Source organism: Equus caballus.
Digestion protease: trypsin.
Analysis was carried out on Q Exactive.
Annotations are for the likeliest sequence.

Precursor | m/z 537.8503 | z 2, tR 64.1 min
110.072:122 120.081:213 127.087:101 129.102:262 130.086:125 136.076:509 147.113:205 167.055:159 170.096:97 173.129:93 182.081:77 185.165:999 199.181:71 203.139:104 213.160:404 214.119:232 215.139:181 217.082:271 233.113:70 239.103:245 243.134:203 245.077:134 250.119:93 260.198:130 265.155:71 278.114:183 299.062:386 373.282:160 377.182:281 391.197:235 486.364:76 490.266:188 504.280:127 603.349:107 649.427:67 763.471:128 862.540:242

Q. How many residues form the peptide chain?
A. Residues: 9.

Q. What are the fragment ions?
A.
147.11 y1
260.20 y2
373.28 y3
486.36 y4
649.43 y5
763.47 y6
862.54 y7
213.16 b2
129.10 y1-H2O
130.09 y1-NH3
185.17 a2
214.12 internal VN
250.12 internal NY-CO
278.11 internal NY
377.18 internal VNY
391.20 internal NYI
490.27 internal LVNY
504.28 internal NYIL
136.08 immonium Y

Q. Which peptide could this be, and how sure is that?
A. VLVNYILLK (0.99)

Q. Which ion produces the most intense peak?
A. You are looking at a2 at m/z 185.165, which corresponds to the first 2 residues (VL), charge 1+, minus CO.